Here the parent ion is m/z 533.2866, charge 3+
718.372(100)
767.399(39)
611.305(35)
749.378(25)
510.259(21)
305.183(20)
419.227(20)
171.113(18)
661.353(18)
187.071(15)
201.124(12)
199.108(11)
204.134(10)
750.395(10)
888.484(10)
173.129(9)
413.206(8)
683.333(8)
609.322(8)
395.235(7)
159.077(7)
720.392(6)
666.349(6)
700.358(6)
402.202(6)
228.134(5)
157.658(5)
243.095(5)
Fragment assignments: int. TG = 159.077; a2 = 171.113; int. SI-CO = 173.129; int. GE = 187.071; b2 = 199.108; int. SI = 201.124; y2 = 204.134; int. IN = 228.134; y3 = 305.183; y4-NH3 = 402.202; int. PSID = 413.206; y4 = 419.227; int. PPSID = 510.259; int. PPSIDV = 609.322; b6 = 611.305; y6 = 661.353; y7-H2O = 700.358; y7 = 718.372; b8-H2O = 749.378; b8 = 767.399; y9 = 888.484
Top hit: TPPSIDVGLGEINTGK, 0.99
Modifications: none
Chemical formula: C69H116N18O25
Calculated mass: 1596.8359 Da
Mass error: +1.3 ppm
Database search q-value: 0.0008
Source protein: Uncharacterized protein (RvY_07570-1, A0A1D1V2M9)
Protein positions: 319-334
Order not shown by the fragments: T1-P2, P3-D6, E11-I12, G15-K16

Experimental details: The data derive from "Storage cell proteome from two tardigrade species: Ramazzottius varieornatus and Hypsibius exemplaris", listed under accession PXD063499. Species in the dataset: Ramazzottius varieornatus and Hypsibius exemplaris. Recorded for this sample: material: storage cells; treatment: starved 48 h. Protease: trypsin. Note that the data were acquired on Orbitrap Exploris 480 with HCD fragmentation.